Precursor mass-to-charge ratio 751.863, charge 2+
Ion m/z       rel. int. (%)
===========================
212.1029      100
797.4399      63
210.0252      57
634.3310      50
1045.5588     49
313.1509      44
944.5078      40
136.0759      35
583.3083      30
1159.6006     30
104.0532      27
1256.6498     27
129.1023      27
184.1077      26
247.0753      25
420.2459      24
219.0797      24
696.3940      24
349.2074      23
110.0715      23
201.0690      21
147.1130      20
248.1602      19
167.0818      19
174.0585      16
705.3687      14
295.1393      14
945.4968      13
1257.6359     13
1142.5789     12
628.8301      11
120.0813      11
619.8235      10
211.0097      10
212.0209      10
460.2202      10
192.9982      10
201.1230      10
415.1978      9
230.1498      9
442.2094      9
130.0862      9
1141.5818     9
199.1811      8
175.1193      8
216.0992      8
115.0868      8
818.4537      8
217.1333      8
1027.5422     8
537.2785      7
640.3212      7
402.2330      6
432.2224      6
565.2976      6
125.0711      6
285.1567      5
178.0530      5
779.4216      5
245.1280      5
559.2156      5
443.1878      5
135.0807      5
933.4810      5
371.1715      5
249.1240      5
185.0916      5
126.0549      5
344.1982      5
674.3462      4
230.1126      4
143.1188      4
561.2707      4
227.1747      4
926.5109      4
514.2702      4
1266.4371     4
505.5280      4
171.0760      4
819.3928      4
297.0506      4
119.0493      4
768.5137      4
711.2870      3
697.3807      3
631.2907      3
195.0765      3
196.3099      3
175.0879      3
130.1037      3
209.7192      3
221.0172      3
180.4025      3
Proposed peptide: MDPNTFTLYATTK
P(correct): 99%
Competing matches: nothing close
Modifications: none | Elemental formula: C67H103N15O22S | Calculated mass: 1501.7123 Da | Share of listed intensity explained: 63% | Protein match: Uncharacterized protein (LtaPh_1311000, A0A640KBD2) | Order taken from the database: M1-D2
Assignments: imm. M 104.0532, imm. F 120.0813, y1-H2O 129.1023, y1-NH3 130.0862, y1-H2O M+1 130.1037, imm. Y 136.0759, y1 147.1130, internal PN-CO 184.1077, internal PN 212.1029, internal NT 216.0992, a2 219.0797, y2-H2O 230.1498, b2 247.0753, y2 248.1602, internal TF 249.1240, internal PNT-H2O 295.1393, internal PNT 313.1509, y3 349.2074, y4-H2O 402.2330, y4 420.2459, internal PNTF 460.2202, b5 559.2156, internal PNTFT 561.2707, y5-H2O 565.2976, y5 583.3083, y11-H2O++ 619.8235, y11++ 628.8301, internal PNTFTL 674.3462, y6 696.3940, y7 797.4399, y8 944.5078, y9-H2O 1027.5422, y9 1045.5588, y10-H2O 1141.5818, y10-NH3 1142.5789, y10 1159.6006, y11 1256.6498

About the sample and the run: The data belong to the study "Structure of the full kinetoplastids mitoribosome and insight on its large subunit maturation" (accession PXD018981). Species in the dataset: Leishmania tarentolae and Trypanosoma cruzi cruzi. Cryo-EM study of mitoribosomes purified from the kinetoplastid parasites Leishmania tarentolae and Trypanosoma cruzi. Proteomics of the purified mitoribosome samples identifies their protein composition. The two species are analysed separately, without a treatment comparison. The digestion used trypsin. Instrument of acquisition: Q Exactive.